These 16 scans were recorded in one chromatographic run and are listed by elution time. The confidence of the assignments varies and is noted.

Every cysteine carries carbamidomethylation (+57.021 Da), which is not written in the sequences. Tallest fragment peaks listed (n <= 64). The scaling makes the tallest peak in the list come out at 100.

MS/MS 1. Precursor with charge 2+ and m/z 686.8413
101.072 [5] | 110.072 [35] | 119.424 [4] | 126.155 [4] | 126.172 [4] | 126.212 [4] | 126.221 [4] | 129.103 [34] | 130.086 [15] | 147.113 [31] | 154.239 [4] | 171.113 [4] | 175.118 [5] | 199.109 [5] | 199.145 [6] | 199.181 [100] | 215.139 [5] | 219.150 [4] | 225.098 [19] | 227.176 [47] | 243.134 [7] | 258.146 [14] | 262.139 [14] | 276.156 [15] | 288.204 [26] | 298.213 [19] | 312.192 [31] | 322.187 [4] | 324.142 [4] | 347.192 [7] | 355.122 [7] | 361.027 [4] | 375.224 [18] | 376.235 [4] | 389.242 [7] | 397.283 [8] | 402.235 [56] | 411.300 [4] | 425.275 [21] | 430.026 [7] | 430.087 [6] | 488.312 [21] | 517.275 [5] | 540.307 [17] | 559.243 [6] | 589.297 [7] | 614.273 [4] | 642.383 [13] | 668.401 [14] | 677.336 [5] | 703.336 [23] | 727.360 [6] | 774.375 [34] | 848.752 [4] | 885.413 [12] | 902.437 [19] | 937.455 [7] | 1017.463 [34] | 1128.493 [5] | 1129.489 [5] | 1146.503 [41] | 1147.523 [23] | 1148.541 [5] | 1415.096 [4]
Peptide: LLEDQANNQAEK (confident, 99%)
PTMs: none | Chemical formula: C56H93N17O23 | Precursor neutral mass: 1371.668 Da
Peak annotations:
- 147.113: y1
- 276.156: y2
- 347.192: y3
- 589.297: y5
- 703.336: y6
- 774.375: y7
- 902.437: y8
- 1017.463: y9
- 1146.503: y10
- 227.176: b2
- 129.103: y1-H2O
- 130.086: y1-NH3
- 258.146: y2-H2O
- 885.413: y8-NH3
- 1128.493: y10-H2O
- 1129.489: y10-NH3
- 199.181: a2
- 215.139: int(LE-CO)
- 243.134: int(LE)
- 101.072: imm Q

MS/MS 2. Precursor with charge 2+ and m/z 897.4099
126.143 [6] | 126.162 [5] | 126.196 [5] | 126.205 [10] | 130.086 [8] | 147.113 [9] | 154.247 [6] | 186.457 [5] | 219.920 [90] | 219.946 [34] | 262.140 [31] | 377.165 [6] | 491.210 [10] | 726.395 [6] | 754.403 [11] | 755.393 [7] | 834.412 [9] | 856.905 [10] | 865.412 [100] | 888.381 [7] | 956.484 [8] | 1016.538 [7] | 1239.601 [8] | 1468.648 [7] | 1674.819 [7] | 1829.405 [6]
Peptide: RHEAFLTTM[+15.9949]EANDDK (probable, 90%)
PTMs: oxidation on M9 | Chemical formula: C74H116N22O28S | Precursor neutral mass: 1792.805 Da
Peak annotations:
- 147.113: y1
- 262.140: y2
- 377.165: y3
- 491.210: y4
- 754.403: b6
- 956.484: b8
- 130.086: y1-NH3
- 865.412: precursor-CH4SO 2+

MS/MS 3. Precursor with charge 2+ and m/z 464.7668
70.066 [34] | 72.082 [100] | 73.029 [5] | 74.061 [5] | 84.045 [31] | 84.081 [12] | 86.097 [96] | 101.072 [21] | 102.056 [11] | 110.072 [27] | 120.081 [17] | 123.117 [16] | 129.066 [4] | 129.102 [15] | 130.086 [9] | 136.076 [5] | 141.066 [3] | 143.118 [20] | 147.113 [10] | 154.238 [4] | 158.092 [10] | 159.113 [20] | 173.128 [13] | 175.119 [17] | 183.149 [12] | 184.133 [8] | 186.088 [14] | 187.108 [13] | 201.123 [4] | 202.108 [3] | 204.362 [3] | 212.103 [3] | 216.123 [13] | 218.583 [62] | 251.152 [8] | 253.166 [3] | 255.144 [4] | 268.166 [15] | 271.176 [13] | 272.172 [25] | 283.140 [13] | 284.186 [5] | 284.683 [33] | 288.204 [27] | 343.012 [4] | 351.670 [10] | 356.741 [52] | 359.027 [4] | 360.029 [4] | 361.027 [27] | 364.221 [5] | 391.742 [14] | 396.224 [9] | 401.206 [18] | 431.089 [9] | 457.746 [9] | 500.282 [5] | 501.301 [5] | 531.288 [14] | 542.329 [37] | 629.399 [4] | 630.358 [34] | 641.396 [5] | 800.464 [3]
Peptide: GAGIVQDLR (confident, 99%)
PTMs: none | Chemical formula: C39H69N13O13 | Precursor neutral mass: 927.519 Da
Peak annotations:
- 175.119: y1
- 288.204: y2
- 531.288: y4
- 630.358: y5
- 800.464: y7
- 129.066: b2
- 186.088: b3
- 271.176: y2-NH3
- 101.072: a2
- 158.092: a3
- 72.082: imm V
- 84.045: imm Q-NH3
- 86.097: imm L/I

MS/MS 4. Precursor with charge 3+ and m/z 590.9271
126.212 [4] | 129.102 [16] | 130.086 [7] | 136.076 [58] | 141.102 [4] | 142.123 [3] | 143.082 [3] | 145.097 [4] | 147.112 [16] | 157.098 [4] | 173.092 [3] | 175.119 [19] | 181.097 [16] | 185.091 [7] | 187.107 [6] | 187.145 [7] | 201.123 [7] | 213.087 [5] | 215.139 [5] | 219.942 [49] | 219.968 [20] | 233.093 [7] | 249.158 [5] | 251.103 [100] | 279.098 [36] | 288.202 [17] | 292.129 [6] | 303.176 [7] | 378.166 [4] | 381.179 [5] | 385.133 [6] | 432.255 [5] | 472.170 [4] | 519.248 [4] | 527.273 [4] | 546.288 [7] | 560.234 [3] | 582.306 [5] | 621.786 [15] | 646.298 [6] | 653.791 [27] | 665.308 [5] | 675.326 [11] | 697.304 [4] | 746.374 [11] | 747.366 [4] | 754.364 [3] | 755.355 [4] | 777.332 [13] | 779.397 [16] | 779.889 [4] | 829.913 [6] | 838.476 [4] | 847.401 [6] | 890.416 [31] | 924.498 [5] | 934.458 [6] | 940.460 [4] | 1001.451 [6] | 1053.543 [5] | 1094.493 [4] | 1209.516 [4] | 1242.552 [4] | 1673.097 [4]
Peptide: DYVSPDGDYLHQSM[+15.9949]K (confident, 99%)
PTMs: oxidation on M14 | Chemical formula: C76H111N19O28S | Precursor neutral mass: 1769.759 Da
Peak annotations:
- 147.112: y1
- 381.179: y3
- 646.298: y5
- 1094.493: y9
- 1209.516: y10
- 653.791: y11 2+
- 697.304: y12 2+
- 279.098: b2
- 378.166: b3
- 129.102: y1-H2O
- 130.086: y1-NH3
- 665.308: y12-CH4SO 2+
- 251.103: a2
- 385.133: int(PDGD)
- 136.076: imm Y

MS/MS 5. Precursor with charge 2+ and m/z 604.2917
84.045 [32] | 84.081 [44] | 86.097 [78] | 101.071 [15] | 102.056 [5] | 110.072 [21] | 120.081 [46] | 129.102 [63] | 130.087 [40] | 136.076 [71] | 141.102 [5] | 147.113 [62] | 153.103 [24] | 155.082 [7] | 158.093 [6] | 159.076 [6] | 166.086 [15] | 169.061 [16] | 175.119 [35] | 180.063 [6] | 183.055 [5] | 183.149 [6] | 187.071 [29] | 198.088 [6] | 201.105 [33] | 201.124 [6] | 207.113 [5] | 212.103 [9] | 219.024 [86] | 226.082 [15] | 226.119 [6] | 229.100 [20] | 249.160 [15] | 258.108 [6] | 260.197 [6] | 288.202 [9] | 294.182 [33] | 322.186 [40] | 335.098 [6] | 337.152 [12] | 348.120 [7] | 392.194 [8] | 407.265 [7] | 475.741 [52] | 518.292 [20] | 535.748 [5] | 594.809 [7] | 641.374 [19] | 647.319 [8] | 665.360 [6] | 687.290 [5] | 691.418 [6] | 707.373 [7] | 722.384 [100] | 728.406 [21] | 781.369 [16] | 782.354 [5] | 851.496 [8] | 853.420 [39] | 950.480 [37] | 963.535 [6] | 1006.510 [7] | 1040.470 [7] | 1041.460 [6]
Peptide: EGAPMGFGSGAVK (confident, 99%)
PTMs: none | Chemical formula: C52H82N14O17S | Precursor neutral mass: 1206.569 Da
Peak annotations:
- 147.113: y1
- 518.292: y6
- 665.360: y7
- 722.384: y8
- 853.420: y9
- 950.480: y10
- 475.741: y10 2+
- 187.071: b2
- 258.108: b3
- 129.102: y1-H2O
- 130.087: y1-NH3
- 169.061: b2-H2O
- 337.152: b4-H2O
- 102.056: a1
- 159.076: a2
- 226.119: int(GAP)
- 84.045: imm E-H2O
- 84.081: imm K-NH3
- 120.081: imm F

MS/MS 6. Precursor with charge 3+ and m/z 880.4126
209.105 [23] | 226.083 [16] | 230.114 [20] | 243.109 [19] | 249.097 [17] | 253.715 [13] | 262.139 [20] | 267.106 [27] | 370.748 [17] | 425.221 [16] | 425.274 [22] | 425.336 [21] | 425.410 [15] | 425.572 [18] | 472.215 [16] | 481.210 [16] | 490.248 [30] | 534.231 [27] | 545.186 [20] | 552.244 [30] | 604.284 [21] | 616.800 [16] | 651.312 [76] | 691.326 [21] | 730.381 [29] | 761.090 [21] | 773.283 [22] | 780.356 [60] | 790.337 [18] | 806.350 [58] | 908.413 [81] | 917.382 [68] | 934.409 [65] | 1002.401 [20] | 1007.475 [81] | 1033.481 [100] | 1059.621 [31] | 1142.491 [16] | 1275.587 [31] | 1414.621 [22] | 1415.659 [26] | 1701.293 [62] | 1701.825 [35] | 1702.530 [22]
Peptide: EHVDAVEQVTQQNQVQDSNDLDK (confident, 99%)
PTMs: none | Chemical formula: C107H171N33O45 | Precursor neutral mass: 2638.216 Da
Peak annotations:
- 262.139: y2
- 490.248: y4
- 604.284: y5
- 691.326: y6
- 806.350: y7
- 934.409: y8
- 1033.481: y9
- 1275.587: y11
- 267.106: b2
- 481.210: b4
- 552.244: b5
- 651.312: b6
- 780.356: b7
- 908.413: b8
- 1007.475: b9
- 917.382: y8-NH3
- 249.097: b2-H2O
- 534.231: b5-H2O
- 230.114: int(TQ)
- 243.109: int(QN)
- 472.215: int(TQQN)

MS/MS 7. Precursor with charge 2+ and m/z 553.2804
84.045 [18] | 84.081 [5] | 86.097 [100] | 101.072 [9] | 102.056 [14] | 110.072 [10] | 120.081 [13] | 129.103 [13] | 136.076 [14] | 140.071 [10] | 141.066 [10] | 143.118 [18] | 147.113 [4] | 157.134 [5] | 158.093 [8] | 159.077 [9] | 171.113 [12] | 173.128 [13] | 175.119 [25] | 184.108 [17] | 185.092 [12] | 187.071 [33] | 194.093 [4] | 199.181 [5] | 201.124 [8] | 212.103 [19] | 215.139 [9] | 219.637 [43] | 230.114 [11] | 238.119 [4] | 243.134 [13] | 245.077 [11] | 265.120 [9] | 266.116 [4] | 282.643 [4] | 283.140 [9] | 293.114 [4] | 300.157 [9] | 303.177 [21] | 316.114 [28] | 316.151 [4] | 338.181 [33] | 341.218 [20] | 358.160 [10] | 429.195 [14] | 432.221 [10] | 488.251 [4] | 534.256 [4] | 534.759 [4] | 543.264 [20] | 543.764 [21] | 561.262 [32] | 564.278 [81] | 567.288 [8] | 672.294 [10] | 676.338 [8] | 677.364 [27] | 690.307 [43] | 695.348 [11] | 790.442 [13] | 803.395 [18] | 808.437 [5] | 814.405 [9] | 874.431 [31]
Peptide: ADELLPEYR (confident, 99%)
PTMs: none | Chemical formula: C49H76N12O17 | Precursor neutral mass: 1104.546 Da
Peak annotations:
- 175.119: y1
- 338.181: y2
- 564.278: y4
- 282.643: y4 2+
- 677.364: y5
- 790.442: y6
- 187.071: b2
- 316.114: b3
- 429.195: b4
- 158.093: y1-NH3
- 159.077: a2
- 358.160: int(DEL)
- 84.045: imm E-H2O
- 86.097: imm L/I
- 102.056: imm E
- 136.076: imm Y

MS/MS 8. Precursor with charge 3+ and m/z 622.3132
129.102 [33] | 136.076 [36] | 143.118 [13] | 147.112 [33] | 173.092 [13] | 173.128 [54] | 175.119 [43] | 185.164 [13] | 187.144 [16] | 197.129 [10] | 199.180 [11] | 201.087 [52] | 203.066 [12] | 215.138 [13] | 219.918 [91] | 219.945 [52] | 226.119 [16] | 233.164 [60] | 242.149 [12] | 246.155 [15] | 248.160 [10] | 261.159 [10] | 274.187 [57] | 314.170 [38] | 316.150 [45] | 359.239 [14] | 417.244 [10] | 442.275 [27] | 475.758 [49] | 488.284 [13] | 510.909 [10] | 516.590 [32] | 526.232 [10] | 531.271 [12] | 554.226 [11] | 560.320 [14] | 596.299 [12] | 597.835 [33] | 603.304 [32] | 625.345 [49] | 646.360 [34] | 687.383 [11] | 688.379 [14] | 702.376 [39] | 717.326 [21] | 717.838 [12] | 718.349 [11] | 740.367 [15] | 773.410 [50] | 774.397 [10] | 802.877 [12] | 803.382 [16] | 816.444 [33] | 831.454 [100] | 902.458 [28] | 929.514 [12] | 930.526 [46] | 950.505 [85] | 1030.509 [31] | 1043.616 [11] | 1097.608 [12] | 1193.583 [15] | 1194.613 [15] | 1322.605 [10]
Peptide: IFGPQENEPLDHEIAR (confident, 99%)
PTMs: none | Chemical formula: C82H125N23O27 | Precursor neutral mass: 1863.918 Da
Peak annotations:
- 175.119: y1
- 246.155: y2
- 359.239: y3
- 488.284: y4
- 625.345: y5
- 740.367: y6
- 950.505: y8
- 475.758: y8 2+
- 1193.583: y10
- 802.877: y14 2+
- 261.159: b2
- 531.271: y9-H2O 2+
- 717.326: y12-NH3 2+
- 233.164: a2
- 314.170: int(EIA)
- 803.382: y14 2+ M+1

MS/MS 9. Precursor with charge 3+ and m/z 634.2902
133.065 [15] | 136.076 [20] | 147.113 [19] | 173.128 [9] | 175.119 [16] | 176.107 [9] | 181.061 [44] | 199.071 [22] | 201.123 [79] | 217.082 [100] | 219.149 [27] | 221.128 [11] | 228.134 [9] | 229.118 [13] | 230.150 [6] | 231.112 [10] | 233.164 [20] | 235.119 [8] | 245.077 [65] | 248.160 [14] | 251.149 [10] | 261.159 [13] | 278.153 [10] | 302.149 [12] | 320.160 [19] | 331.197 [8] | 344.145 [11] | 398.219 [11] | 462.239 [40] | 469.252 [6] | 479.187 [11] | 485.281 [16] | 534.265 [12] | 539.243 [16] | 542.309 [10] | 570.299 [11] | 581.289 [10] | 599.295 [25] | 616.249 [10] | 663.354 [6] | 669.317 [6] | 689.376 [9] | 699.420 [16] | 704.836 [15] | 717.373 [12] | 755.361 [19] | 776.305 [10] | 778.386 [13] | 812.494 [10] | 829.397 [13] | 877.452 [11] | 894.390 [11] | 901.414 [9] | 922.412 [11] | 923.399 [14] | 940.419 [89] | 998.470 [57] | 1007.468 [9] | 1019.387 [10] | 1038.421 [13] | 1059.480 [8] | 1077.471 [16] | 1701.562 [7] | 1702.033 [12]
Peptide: DEFTAFLHPEDHPSMK (confident, 99%)
PTMs: none | Chemical formula: C85H121N21O27S | Precursor neutral mass: 1899.849 Da
Peak annotations:
- 147.113: y1
- 278.153: y2
- 462.239: y4
- 599.295: y5
- 940.419: y8
- 1077.471: y9
- 539.243: y9 2+
- 669.317: y11 2+
- 704.836: y12 2+
- 755.361: y13 2+
- 245.077: b2
- 581.289: y5-H2O
- 922.412: y8-H2O
- 923.399: y8-NH3
- 217.082: a2
- 302.149: int(FTA-H2O)
- 320.160: int(FTA)
- 398.219: int(FLH)
- 469.252: int(AFLH)
- 479.187: int(HPED)

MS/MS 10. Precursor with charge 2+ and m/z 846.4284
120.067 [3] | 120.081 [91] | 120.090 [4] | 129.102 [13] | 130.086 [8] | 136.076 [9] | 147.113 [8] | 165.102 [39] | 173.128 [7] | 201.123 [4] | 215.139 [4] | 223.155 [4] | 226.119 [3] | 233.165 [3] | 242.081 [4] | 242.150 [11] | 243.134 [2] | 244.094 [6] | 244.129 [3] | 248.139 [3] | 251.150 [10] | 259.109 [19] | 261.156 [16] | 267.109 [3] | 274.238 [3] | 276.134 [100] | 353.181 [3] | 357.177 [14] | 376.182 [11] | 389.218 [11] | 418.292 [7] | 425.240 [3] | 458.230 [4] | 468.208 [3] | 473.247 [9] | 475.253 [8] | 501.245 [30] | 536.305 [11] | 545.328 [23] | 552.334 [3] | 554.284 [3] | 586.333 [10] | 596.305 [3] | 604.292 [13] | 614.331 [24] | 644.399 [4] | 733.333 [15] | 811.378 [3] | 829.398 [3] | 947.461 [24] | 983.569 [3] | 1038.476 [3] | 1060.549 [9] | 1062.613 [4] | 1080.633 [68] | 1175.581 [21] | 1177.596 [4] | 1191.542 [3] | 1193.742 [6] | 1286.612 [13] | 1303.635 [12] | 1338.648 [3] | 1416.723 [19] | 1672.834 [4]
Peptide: FQIQDITIEEVDNK (confident, 99%)
PTMs: none | Chemical formula: C74H118N18O27 | Precursor neutral mass: 1690.842 Da
Peak annotations:
- 147.113: y1
- 261.156: y2
- 376.182: y3
- 475.253: y4
- 604.292: y5
- 733.333: y6
- 947.461: y8
- 1060.549: y9
- 1175.581: y10
- 1303.635: y11
- 1416.723: y12
- 276.134: b2
- 389.218: b3
- 129.102: y1-H2O
- 130.086: y1-NH3
- 244.129: y2-NH3
- 458.230: y4-NH3
- 1286.612: y11-NH3
- 259.109: b2-NH3
- 829.398: b7-NH3
- 248.139: a2
- 215.139: int(IT)
- 242.150: int(QI)
- 243.134: int(IE)
- 244.094: int(QD)
- 357.177: int(IQD)
- 120.081: imm F

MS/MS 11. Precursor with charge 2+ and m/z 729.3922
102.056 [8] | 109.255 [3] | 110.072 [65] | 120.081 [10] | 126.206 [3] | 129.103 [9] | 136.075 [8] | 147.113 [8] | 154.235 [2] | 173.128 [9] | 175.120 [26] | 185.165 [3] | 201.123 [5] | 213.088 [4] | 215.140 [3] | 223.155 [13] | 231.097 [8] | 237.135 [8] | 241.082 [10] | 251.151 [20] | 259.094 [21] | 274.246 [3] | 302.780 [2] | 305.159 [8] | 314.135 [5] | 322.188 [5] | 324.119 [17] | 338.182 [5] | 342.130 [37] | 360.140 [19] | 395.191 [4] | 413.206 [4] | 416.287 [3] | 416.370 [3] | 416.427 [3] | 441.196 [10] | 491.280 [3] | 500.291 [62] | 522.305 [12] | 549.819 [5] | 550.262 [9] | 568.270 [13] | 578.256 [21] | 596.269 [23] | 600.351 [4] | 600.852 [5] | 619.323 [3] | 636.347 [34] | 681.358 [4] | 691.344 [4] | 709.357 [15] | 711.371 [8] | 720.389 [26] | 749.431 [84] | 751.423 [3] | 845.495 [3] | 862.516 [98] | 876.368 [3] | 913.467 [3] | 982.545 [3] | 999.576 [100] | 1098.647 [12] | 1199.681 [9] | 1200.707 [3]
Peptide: EETVHLLNSLFR (confident, 99%)
PTMs: none | Chemical formula: C65H104N18O20 | Precursor neutral mass: 1456.770 Da
Peak annotations:
- 175.120: y1
- 322.188: y2
- 522.305: y4
- 636.347: y5
- 749.431: y6
- 862.516: y7
- 999.576: y8
- 500.291: y8 2+
- 1098.647: y9
- 549.819: y9 2+
- 1199.681: y10
- 600.351: y10 2+
- 259.094: b2
- 360.140: b3
- 596.269: b5
- 709.357: b6
- 305.159: y2-NH3
- 619.323: y5-NH3
- 845.495: y7-NH3
- 982.545: y8-NH3
- 491.280: y8-H2O 2+
- 241.082: b2-H2O
- 342.130: b3-H2O
- 441.196: b4-H2O
- 578.256: b5-H2O
- 691.344: b6-H2O
- 102.056: a1
- 231.097: a2
- 568.270: a5
- 681.358: a6
- 720.389: precursor-H2O 2+
- 173.128: int(TV-CO)
- 201.123: int(TV)
- 223.155: int(HL-CO)
- 237.135: int(VH)
- 251.151: int(HL)
- 338.182: int(TVH)
- 110.072: imm H
- 120.081: imm F
- 600.852: y10 2+ M+1

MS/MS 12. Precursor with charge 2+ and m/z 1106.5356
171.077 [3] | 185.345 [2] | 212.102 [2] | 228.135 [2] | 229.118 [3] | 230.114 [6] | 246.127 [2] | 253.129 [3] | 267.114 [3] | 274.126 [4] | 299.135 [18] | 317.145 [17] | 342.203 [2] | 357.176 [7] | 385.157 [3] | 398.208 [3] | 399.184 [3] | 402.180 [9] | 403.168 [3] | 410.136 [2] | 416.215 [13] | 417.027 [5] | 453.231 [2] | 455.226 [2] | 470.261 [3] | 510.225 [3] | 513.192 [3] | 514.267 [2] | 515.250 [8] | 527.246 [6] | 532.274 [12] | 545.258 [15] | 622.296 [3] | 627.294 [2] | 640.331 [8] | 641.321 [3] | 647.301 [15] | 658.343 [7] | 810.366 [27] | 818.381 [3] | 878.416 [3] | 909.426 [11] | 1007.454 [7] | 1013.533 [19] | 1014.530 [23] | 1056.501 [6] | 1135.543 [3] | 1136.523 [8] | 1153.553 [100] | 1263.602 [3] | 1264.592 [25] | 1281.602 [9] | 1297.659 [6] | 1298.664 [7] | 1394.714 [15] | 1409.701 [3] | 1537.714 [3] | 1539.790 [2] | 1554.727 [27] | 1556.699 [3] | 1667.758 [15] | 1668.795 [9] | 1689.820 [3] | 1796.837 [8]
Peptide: STQVEICLQPFVYDQQEK (confident, 99%)
PTMs: only the fixed ones | Chemical formula: C97H150N24O33S | Precursor neutral mass: 2211.057 Da
Peak annotations:
- 532.274: y4
- 647.301: y5
- 810.366: y6
- 909.426: y7
- 1056.501: y8
- 1153.553: y9
- 1281.602: y10
- 1394.714: y11
- 1554.727: y12
- 1796.837: y14
- 317.145: b3
- 416.215: b4
- 545.258: b5
- 658.343: b6
- 818.381: b7
- 514.267: y4-H2O
- 515.250: y4-NH3
- 1135.543: y9-H2O
- 1136.523: y9-NH3
- 1263.602: y10-H2O
- 1264.592: y10-NH3
- 1537.714: y12-NH3
- 171.077: b2-H2O
- 299.135: b3-H2O
- 398.208: b4-H2O
- 399.184: b4-NH3
- 527.246: b5-H2O
- 640.331: b6-H2O
- 212.102: int(TQ-H2O)
- 228.135: int(QV)
- 229.118: int(VE)
- 230.114: int(TQ)
- 342.203: int(VEI)
- 357.176: int(QVE)
- 385.157: int(EIC-H2O)
- 402.180: int(CLQ)
- 403.168: int(EIC)
- 470.261: int(QVEI)

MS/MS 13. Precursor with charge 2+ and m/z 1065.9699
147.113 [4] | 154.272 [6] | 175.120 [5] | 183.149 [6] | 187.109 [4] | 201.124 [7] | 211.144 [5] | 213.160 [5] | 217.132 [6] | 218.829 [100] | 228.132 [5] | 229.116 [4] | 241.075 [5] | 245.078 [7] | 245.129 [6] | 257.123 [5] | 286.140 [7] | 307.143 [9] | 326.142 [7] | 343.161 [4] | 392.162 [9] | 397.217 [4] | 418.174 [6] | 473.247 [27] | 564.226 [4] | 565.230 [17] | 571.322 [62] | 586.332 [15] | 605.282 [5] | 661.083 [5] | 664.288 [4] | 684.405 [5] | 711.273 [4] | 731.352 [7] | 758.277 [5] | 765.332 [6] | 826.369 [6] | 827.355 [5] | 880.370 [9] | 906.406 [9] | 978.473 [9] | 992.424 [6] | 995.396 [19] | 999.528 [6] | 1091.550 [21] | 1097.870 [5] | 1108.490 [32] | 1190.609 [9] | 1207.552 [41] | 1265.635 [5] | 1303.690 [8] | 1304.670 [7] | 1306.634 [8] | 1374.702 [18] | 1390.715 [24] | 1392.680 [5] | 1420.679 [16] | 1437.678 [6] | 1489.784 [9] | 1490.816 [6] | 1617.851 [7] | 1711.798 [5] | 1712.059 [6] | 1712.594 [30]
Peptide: GFDPFM[+15.9949]NVVLDDTVEECK (confident, 99%)
PTMs: oxidation on M6 | Chemical formula: C92H139N21O33S2 | Precursor neutral mass: 2129.925 Da
Peak annotations:
- 147.113: y1
- 307.143: y2
- 565.230: y4
- 664.288: y5
- 765.332: y6
- 880.370: y7
- 995.396: y8
- 1108.490: y9
- 1207.552: y10
- 1306.634: y11
- 1420.679: y12
- 906.406: y15 2+
- 711.273: b6
- 418.174: y3-H2O
- 392.162: int(PFM[+15.9949])
Further peaks fit a co-eluting peptide: GIDVQQVSLVINYDLPSNR, charge 2, m/z 1065.57; its peaks: y1 175.120, b3 286.140, y4 473.247, y5 586.332, y9 1091.550, y10 1190.609, y14 1617.851

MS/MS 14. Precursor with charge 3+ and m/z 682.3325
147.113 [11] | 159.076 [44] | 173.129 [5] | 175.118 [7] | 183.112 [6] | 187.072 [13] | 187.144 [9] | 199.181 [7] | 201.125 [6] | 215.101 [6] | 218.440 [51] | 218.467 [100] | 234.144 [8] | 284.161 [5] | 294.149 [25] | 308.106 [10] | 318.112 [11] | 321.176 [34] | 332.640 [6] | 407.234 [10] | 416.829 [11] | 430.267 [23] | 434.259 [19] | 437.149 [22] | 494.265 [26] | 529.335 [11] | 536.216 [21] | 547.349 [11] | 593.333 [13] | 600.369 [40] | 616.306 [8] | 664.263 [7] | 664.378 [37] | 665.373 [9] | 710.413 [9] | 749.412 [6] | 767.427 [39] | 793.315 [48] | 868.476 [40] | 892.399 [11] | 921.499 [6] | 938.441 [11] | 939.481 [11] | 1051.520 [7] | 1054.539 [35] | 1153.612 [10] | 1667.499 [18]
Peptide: FCEVQEVVDATGYLLSSK (confident, 99%)
PTMs: only the fixed ones | Chemical formula: C90H141N21O31S | Precursor neutral mass: 2043.976 Da
Peak annotations:
- 147.113: y1
- 234.144: y2
- 321.176: y3
- 434.259: y4
- 547.349: y5
- 710.413: y6
- 767.427: y7
- 868.476: y8
- 1054.539: y10
- 1153.612: y11
- 308.106: b2
- 437.149: b3
- 536.216: b4
- 793.315: b6
- 529.335: y5-H2O
- 749.412: y7-H2O
- 921.499: y9-H2O
- 159.076: int(TG)
- 173.129: int(LS-CO)
- 183.112: int(LS-H2O)
- 201.125: int(LS)
- 215.101: int(VD)
Further peaks fit a co-eluting peptide: DAMVEVHGVLNTIAVSLM[+15.9949]K, charge 3, m/z 681.69; its peaks: b2 187.072, y2 294.149, b3 318.112, y3 407.234, y4 494.265, y5 593.333, b9 938.441, b10 1051.520

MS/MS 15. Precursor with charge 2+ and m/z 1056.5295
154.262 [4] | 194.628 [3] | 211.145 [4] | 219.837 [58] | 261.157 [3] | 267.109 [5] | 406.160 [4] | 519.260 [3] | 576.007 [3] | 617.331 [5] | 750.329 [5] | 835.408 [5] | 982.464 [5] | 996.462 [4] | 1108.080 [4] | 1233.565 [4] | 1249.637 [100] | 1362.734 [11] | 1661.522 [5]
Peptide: GLSSFEELPGLFNMSNITR (possible, 60%) or another sequence or form (possible, 40%)
Precursor neutral mass: 2111.044 Da
Peak annotations:
- 835.408: y7
- 982.464: y8
- 1249.637: y11
- 1362.734: y12
- 750.329: b7
- 211.145: int(LP)
- 261.157: int(LF)
- 406.160: int(FEE)

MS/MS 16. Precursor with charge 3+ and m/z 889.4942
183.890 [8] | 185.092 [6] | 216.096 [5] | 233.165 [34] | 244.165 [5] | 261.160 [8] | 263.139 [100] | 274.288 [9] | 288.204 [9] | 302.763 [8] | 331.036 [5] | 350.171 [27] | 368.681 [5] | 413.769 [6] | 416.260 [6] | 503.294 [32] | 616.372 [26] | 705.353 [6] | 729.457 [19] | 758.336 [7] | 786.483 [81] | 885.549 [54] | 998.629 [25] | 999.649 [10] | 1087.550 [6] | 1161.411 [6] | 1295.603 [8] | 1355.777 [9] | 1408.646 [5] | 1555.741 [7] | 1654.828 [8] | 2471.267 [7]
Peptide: FIETSVGINHNVDELLVGLLSQIR (probable, 90%)
PTMs: none | Chemical formula: C119H196N32O37 | Precursor neutral mass: 2665.461 Da
Peak annotations:
- 288.204: y2
- 416.260: y3
- 503.294: y4
- 616.372: y5
- 729.457: y6
- 786.483: y7
- 885.549: y8
- 998.629: y9
- 1355.777: y12
- 261.160: b2
- 1555.741: b14
- 233.165: a2
- 216.096: int(SQ)

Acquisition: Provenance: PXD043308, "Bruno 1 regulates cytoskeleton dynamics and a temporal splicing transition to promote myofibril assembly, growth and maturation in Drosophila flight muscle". The analysed material came from Drosophila melanogaster. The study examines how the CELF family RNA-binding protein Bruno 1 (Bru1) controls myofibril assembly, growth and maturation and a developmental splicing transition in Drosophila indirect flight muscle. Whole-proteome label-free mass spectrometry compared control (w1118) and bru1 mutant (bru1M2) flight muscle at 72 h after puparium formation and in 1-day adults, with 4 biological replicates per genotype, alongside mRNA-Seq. The sample: material: flight muscle. Proteolytic enzyme: trypsin. For these measurements the instrument was Q Exactive HF and fragmentation was done by HCD.